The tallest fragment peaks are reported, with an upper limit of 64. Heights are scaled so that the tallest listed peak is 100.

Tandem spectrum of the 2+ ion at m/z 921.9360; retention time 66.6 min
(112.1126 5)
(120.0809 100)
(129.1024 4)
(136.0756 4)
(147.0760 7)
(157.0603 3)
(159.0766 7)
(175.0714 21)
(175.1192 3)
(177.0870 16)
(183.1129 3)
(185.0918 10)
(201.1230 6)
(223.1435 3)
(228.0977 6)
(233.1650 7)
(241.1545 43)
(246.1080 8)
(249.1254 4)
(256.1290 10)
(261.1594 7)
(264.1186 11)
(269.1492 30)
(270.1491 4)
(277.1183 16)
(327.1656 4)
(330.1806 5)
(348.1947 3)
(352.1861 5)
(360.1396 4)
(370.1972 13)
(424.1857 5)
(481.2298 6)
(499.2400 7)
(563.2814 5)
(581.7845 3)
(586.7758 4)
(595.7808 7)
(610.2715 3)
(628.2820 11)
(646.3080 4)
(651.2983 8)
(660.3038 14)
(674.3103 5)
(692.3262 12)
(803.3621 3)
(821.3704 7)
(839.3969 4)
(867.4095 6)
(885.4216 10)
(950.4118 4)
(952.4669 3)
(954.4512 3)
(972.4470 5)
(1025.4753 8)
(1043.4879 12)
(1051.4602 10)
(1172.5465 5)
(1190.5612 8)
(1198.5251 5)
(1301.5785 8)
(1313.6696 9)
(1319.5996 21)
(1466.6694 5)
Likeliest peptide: [Delta:H(2)C(2)]-ELTEEKESAFEFLSSA, probability 85%
Modified residues: an acetaldehyde adduct on the N-terminus | Error: +0.2 ppm | Explained intensity: 78% | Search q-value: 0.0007 | From protein: Malate dehydrogenase, cytoplasmic (MDH1, P40925) | Protein positions: 319-334 | Species: Homo sapiens | Observed mass: 1841.857 Da | Order taken from the database: E1-L2, K6-E7, S15-A16
Fragment assignments: 177.0870 (y2) | 264.1186 (y3) | 269.1492 (b2) | 370.1972 (b3) | 499.2400 (b4) | 628.2820 (b5) | 885.4216 (b7) | 972.4470 (b8) | 1043.4879 (b9) | 1190.5612 (b10) | 595.7808 (b10^2) | 1319.5996 (b11) | 660.3038 (b11^2) | 1466.6694 (b12) | 159.0766 (y2-H2O) | 246.1080 (y3-H2O) | 352.1861 (b3-H2O) | 481.2298 (b4-H2O) | 610.2715 (b5-H2O) | 867.4095 (b7-H2O) | 1025.4753 (b9-H2O) | 1172.5465 (b10-H2O) | 586.7758 (b10-H2O^2) | 1301.5785 (b11-H2O) | 651.2983 (b11-H2O^2) | 241.1545 (a2) | 147.0760 (int. SS-CO) | 157.0603 (int. SS-H2O) | 175.0714 (int. SS) | 183.1129 (int. LS-H2O) | 201.1230 (int. LS) | 233.1650 (int. FL-CO) | 249.1254 (int. FE-CO) | 261.1594 (int. FL) | 277.1183 (int. FE) | 330.1806 (int. FLS-H2O) | 348.1947 (int. FLS) | 360.1396 (int. TEE) | 424.1857 (int. FEF) | 120.0809 (imm F)

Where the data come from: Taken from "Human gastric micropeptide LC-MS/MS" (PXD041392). The sample material stems from Homo sapiens. Conditions of this sample: extract: 3-10 kDa ultrafiltration fraction. Proteins were digested with trypsin. Recorded with HCD fragmentation (instrument: Orbitrap Fusion Lumos).